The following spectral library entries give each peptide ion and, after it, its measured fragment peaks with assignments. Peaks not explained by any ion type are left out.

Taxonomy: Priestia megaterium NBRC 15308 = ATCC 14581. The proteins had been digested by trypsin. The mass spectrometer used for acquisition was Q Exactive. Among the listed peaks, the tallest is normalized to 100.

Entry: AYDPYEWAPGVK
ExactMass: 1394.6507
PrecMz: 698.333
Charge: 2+
x: [1046.526, 949.466, 786.409, 768.409, 657.369, 647.283, 471.294, 400.254, 390.165, 382.243, 350.136, 303.202, 279.097, 261.124, 254.150, 246.181, 235.107, 233.128, 213.086, 207.113, 185.092, 159.092, 155.081, 147.113, 136.076, 130.086, 129.102, 102.055]
height: [6, 8, 12, 4, 7, 2, 11, 63, 8, 2, 5, 3, 14, 11, 13, 2, 12, 22, 6, 62, 5, 6, 12, 8, 100, 9, 16, 6]
assignment: ["y9", "y8", "y7", "y7-18", "y6", "int. PYEWA", "y5", "y4", "int. PYE", "y4-18", "b3", "y3", "int. YD", "int. PY", "int. PGV", "y2", "b2", "int. PY-28", "int. DP", "a2", "int. DP-28", "W immonium", "int. PG", "y1", "Y immonium", "y1-17", "y1-18", "E immonium"]
Conf.: near certain

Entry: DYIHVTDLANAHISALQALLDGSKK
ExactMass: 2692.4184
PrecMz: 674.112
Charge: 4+
x: [1862.950, 1734.877, 1706.884, 1621.797, 1603.787, 1550.758, 1532.745, 1463.722, 1350.645, 1322.652, 1213.595, 1028.507, 831.492, 760.459, 647.372, 628.309, 534.288, 529.239, 419.261, 401.250, 313.186, 300.154, 279.097, 275.207, 251.150, 251.102, 237.134, 229.118, 223.155, 216.134, 209.140, 201.123, 200.103, 185.128]
height: [18, 19, 9, 50, 100, 38, 36, 31, 49, 15, 15, 8, 32, 26, 55, 31, 51, 43, 63, 7, 8, 7, 12, 10, 14, 28, 16, 10, 7, 17, 7, 15, 8, 12]
assignment: ["b17", "b16", "a16", "b15", "b15-18", "b14", "b14-18", "b13", "b12", "a12", "b11", "b9", "y8", "y7", "y6", "b5", "y5", "b4", "y4", "y4-18", "int. ALQ", "int. DLA", "b2", "y2", "int. IH", "a2", "int. HV", "int. DL", "int. IH-28", "int. SK", "int. HV-28", "int. VT", "int. QA", "int. LA"]
Conf.: near certain